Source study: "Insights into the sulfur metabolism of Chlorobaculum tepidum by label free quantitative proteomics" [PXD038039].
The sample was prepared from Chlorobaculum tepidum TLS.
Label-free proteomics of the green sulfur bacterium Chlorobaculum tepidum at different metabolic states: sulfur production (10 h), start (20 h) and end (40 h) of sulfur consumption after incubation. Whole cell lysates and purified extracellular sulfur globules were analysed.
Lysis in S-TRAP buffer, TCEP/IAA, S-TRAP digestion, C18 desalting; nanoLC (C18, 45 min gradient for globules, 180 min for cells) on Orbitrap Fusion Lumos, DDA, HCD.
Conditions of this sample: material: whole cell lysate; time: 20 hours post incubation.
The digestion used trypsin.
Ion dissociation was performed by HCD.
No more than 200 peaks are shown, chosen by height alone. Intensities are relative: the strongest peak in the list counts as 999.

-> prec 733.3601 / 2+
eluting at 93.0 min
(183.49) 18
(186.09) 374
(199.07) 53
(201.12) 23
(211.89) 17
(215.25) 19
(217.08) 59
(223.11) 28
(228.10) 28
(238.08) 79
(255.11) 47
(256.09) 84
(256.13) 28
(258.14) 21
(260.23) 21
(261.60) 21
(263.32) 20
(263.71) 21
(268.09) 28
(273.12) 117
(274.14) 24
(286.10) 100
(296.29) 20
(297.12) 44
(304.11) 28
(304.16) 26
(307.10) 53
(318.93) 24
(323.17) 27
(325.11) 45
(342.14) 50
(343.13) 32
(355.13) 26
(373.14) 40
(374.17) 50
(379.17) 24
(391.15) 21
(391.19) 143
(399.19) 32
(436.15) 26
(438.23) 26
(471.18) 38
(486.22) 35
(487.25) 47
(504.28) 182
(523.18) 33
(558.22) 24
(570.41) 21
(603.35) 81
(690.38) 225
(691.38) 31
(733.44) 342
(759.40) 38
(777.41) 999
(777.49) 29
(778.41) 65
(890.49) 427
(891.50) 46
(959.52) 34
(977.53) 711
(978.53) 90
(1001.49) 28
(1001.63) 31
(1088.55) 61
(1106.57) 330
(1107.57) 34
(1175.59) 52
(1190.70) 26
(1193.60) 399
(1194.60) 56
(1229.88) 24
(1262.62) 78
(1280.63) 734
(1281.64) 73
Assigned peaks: 186.09 -> b2, 199.07 -> internal SE-H2O, 201.12 -> internal SI, 217.08 -> internal SE, 255.11 -> b3-H2O, 256.09 -> b3-NH3, 256.13 -> internal SSV-H2O, 273.12 -> b3, 274.14 -> internal SSV, 286.10 -> internal SSE-H2O, 304.11 -> internal SSE, 304.16 -> y2, 342.14 -> b4-H2O, 343.13 -> b4-NH3, 374.17 -> y3-NH3, 391.15 -> internal SSES, 391.19 -> y3, 471.18 -> b5-H2O, 487.25 -> y4-NH3, 504.28 -> y4, 558.22 -> b6-H2O, 603.35 -> y5, 690.38 -> y6, 691.38 -> y6 13C, 759.40 -> y7-H2O, 777.41 -> y7, 778.41 -> y7 13C, 890.49 -> y8, 891.50 -> y8 13C, 959.52 -> y9-H2O, 977.53 -> y9, 978.53 -> y9 13C, 1088.55 -> y10-H2O, 1106.57 -> y10, 1107.57 -> y10 13C, 1175.59 -> y11-H2O, 1193.60 -> y11, 1194.60 -> y11 13C, 1262.62 -> y12-H2O, 1280.63 -> y12, 1281.64 -> y12 13C
Top candidate: GQSSESISSVLSER (0.99)
Formula: C58H100N18O26; Intensity explained: 83%; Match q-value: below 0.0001; Protein: Acetyl-coenzyme A synthetase (acsA, Q8KBY0); Protein positions: 8-21; Organism: Chlorobaculum tepidum; Order not shown by the fragments: G1-Q2, E13-R14